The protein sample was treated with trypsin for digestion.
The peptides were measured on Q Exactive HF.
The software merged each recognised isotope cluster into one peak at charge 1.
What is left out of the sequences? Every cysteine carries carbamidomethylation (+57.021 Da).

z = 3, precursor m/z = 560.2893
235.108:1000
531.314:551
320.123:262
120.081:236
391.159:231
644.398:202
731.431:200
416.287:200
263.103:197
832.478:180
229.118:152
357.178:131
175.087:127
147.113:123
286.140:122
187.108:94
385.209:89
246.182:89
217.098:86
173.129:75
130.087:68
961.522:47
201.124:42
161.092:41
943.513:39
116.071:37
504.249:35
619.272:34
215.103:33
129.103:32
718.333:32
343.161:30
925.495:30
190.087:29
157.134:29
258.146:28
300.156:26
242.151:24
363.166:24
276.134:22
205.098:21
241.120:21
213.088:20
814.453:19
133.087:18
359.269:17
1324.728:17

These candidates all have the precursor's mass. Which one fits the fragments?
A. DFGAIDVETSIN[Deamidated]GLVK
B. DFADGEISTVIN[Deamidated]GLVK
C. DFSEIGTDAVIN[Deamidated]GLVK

DFGAIDVETSIN[Deamidated]GLVK, candidate A.

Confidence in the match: 99%
Fragment ions: immonium F = 120.081 | y1-H2O = 129.103 | y1-NH3 = 130.087 | y1 = 147.113 | SI-CO internal = 173.129 | DV-CO internal = 187.108 | SI internal = 201.124 | FG internal = 205.098 | DV internal = 215.103 | ID internal = 229.118 | a2 = 235.108 | GAI internal = 242.151 | y2 = 246.182 | b2 = 263.103 | FGA internal = 276.134 | IN[Deamidated]G internal = 286.140 | AID internal = 300.156 | b3 = 320.123 | GAID internal = 357.178 | y3 = 359.269 | a4 = 363.166 | N[Deamidated]GLV internal = 385.209 | b4 = 391.159 | y4 = 416.287 | b5 = 504.249 | y5 = 531.314 | b6 = 619.272 | y6 = 644.398 | y7 = 731.431 | y8 = 832.478 | y9-H2O = 943.513 | y9 = 961.522